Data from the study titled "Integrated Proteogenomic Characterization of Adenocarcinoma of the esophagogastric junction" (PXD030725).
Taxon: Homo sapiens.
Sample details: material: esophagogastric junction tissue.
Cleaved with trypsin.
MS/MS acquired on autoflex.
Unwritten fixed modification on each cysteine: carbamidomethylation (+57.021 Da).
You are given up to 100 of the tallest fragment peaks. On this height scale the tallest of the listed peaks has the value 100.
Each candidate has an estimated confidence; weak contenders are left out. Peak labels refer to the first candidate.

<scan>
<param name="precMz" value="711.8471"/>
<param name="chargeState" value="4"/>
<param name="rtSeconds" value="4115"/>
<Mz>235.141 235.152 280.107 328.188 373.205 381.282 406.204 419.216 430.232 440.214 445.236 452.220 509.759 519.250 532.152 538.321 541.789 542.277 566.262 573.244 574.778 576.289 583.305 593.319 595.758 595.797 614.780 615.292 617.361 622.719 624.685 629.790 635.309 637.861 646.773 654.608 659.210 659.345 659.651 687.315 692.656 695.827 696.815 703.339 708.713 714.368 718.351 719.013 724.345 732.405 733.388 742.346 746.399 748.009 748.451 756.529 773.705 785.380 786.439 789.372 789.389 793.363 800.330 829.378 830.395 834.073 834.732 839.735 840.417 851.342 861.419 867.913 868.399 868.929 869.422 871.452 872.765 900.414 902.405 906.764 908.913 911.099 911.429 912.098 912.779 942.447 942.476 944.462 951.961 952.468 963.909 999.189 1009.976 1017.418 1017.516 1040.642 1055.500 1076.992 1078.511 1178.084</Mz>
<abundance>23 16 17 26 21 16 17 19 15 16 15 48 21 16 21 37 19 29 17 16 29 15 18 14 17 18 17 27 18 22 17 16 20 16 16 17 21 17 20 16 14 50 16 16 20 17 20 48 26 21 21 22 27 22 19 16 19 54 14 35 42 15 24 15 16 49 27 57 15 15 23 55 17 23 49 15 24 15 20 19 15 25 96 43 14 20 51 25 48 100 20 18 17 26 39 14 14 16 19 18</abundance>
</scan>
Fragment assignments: 328.188 = b3, 566.262 = y9-NH3 2+, 574.778 = y9 2+, 687.315 = y11-NH3 2+, 695.827 = y11 2+, 733.388 = y6, 785.380 = y21 3+, 830.395 = y14-H2O 2+, 839.735 = y22 3+, 840.417 = b16-NH3 2+, 867.913 = y15 2+, 872.765 = y23 3+, 911.099 = y24 3+, 942.476 = b8, 951.961 = y17 2+, 952.468 = y17 2+ isotope, 1017.516 = y8
Proposed peptide: LDVYLSHNPAGTSVQNMFHWTQ(+0.98)AVK
Est. probability: 70%
Observed mass: 2843.359 Da